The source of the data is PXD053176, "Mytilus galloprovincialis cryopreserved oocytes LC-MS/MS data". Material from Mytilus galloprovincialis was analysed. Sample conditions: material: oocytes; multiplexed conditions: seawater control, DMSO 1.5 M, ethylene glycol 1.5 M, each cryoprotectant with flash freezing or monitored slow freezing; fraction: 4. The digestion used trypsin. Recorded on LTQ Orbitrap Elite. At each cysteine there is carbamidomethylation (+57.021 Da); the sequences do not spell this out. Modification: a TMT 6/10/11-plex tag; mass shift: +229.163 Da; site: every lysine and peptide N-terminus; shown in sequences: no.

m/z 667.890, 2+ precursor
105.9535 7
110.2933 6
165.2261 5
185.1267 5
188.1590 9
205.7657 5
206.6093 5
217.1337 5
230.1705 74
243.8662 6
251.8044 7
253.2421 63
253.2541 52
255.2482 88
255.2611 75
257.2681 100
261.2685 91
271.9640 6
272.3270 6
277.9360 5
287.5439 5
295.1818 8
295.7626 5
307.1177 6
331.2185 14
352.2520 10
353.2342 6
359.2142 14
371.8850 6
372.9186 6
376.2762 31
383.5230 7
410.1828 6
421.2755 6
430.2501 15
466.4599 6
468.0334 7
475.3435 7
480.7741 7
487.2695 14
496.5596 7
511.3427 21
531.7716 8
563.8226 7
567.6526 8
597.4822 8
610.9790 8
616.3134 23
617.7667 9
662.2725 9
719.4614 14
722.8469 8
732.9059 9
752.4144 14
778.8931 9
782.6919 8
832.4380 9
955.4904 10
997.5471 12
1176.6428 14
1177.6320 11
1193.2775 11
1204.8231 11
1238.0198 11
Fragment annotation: {"y(1) +K": 376.2762, "y(2) +V": 475.3435, "y(4) +PF": 719.4614, "b(1) +E": 359.2142, "b(2) +A": 430.2501, "b(3) +G": 487.2695, "b(4) +E": 616.3134, "a(1)": 331.2185, "cleaved tag": 230.1705}
Shortlist:
* EAGEPFVK (confidence 90%)
PTMs: only the fixed ones; Molecular formula: C56[13C]8H101N11[15N]2O17; Share of listed intensity explained: 19%; Bonds covered: 6 of 7; Protein match: Short/branched chain specific acyl-CoA dehydrogenase, mitochondrial (MGAL_10B006823, A0A8B6DBZ7); Species: Mytilus galloprovincialis